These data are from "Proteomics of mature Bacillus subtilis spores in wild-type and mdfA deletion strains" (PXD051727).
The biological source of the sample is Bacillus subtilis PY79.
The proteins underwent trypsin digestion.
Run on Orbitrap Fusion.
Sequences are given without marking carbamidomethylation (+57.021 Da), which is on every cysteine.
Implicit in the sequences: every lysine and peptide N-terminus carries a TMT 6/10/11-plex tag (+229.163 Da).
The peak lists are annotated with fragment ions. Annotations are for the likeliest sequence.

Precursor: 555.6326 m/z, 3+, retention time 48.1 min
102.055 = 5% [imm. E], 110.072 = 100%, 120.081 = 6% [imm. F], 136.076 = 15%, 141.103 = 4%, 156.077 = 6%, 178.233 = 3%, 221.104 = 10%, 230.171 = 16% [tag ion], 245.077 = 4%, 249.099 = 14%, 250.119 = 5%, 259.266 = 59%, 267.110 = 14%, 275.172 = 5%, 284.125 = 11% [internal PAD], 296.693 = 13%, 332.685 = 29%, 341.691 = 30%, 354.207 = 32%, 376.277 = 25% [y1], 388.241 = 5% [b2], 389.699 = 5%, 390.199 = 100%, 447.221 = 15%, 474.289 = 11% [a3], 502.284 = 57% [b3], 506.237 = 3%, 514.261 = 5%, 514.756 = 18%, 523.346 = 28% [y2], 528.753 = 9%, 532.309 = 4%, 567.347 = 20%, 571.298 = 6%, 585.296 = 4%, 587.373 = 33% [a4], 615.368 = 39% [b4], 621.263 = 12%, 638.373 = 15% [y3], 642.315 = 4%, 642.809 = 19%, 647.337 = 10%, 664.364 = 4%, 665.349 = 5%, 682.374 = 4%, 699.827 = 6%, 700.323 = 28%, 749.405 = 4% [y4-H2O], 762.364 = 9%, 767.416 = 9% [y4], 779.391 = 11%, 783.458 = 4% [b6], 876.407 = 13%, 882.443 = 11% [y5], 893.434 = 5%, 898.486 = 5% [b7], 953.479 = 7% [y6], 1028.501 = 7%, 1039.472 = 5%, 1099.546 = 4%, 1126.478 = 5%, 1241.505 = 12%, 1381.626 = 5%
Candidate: TGNLPADEDFK (99%)
PTMs: only the fixed ones
Explained intensity: 29%
Cleavages seen: 9 of 10
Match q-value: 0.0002
Precursor neutral mass: 1663.876 Da